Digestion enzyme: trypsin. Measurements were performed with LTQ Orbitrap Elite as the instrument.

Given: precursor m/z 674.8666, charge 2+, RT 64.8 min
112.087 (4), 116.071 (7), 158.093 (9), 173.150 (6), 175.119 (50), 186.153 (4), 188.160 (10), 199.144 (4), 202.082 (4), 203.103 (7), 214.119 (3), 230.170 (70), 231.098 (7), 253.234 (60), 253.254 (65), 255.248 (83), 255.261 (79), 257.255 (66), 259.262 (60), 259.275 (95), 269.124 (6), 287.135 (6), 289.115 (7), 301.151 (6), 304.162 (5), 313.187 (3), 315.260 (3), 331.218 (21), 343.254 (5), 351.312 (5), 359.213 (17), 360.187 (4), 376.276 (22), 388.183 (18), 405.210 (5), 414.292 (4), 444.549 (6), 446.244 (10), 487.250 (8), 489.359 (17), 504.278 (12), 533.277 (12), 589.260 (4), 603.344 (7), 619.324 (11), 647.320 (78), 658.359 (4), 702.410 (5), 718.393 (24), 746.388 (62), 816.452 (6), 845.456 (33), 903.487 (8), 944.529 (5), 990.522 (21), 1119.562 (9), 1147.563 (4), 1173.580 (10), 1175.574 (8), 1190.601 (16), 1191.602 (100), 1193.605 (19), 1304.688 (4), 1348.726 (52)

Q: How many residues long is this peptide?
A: Peptide length = 10 residues.

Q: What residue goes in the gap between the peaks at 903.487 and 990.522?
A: The difference is 87.035, which corresponds to serine (S), residue mass 87.032.

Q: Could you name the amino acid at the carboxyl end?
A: R, arginine.

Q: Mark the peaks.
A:
- 112.09: imm. R-NH3
- 158.09: y1-NH3
- 175.12: y1
- 230.17: whole tag
- 287.14: y2-NH3
- 289.12: internal-SSN
- 301.15: internal-SNV
- 304.16: y2
- 313.19: internal-NVV
- 331.22: a1
- 359.21: b1
- 388.18: y3-NH3
- 405.21: y3
- 446.24: b2
- 487.25: y4-NH3
- 504.28: y4
- 533.28: b3
- 603.34: y5
- 619.32: a4
- 647.32: b4
- 702.41: y6
- 718.39: a5
- 746.39: b5
- 816.45: y7
- 845.46: b6
- 903.49: y8
- 944.53: b7
- 990.52: y9
- 1348.73: prec

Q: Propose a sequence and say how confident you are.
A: (tmt)-ESSNVVVTER
Probability: 99%

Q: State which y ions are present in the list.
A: y1, y2, y3, y4, y5, y6, y7, y8 and y9.

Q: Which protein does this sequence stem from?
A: Desmoglein-1 (DSG1, Q02413, Homo sapiens), residues 916 to 925.

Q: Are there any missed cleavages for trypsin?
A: Missed cleavages: none.

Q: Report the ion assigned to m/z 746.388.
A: It is b5 at m/z 746.388: the first 5 residues (ESSNV), charge 1+.